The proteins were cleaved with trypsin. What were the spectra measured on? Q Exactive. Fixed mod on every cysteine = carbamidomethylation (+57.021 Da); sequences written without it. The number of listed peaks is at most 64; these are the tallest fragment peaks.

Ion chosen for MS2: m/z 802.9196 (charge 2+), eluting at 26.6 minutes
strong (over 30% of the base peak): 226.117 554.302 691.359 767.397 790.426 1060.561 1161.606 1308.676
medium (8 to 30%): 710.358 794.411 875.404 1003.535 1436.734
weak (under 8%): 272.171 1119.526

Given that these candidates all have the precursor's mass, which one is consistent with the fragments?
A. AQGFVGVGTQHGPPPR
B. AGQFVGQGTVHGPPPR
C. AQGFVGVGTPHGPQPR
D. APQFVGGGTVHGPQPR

D, i.e. APQFVGGGTVHGPQPR. Matching b and y ions: 2 for A, 2 for B, 4 for C and 8 for D.

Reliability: 99%
Peak identities: 226.12 int(PQ), 272.17 y2+, 554.30 y5+, 691.36 y6+, 710.36 y14-NH3++, 767.40 y15++, 790.43 y7+, 1161.61 y12+, 1308.68 y13+, 1436.73 y14+